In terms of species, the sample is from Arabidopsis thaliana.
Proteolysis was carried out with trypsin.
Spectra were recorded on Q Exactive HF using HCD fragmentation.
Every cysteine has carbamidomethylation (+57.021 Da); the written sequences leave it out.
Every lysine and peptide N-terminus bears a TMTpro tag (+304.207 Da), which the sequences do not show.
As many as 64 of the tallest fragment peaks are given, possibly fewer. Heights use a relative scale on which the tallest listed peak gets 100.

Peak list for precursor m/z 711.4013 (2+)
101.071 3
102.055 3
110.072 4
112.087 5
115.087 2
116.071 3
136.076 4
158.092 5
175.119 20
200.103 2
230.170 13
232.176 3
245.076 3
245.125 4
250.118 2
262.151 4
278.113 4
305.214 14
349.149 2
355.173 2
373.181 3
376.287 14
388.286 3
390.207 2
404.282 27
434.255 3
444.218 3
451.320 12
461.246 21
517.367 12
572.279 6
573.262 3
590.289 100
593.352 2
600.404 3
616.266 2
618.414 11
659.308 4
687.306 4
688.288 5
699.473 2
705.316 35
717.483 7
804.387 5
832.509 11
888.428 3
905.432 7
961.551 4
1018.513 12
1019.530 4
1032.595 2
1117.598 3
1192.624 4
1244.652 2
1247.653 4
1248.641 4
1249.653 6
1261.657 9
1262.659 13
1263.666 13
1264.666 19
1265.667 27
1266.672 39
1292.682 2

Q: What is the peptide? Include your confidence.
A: VITVN[Deamidated]EAQSR - 0.99

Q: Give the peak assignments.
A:
imm. Q: 101.07
imm. E: 102.06
imm. R-NH3: 112.09
y1-NH3: 158.09
y1: 175.12
internal AQ: 200.10
internal N[Deamidated]E: 245.08
y2-NH3: 245.13
y2: 262.15
cleaved tag: 305.21
y3-NH3: 373.18
a1: 376.29
y3: 390.21
b1: 404.28
y4-NH3: 444.22
y4: 461.25
b2: 517.37
y5-H2O: 572.28
y5-NH3: 573.26
y5: 590.29
b3-H2O: 600.40
b3: 618.41
y6-H2O: 687.31
y6-NH3: 688.29
b4-H2O: 699.47
y6: 705.32
b4: 717.48
y7: 804.39
b5: 832.51
y8: 905.43
b6: 961.55
y9: 1018.51
b7: 1032.60

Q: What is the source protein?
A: Glycine-rich RNA-binding protein 8 (RBG8, Q03251), residues 76 to 85 (shared; other genes: 2).

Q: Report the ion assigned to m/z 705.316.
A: The peak at m/z 705.316 belongs to y6, i.e. the last 6 residues (NEAQSR), charge 1+.

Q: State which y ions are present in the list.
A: y1, y2, y3, y4, y5, y6, y7, y8 and y9.

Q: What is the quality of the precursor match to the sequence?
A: +2.4 ppm, based on a calculated m/z of 711.3996.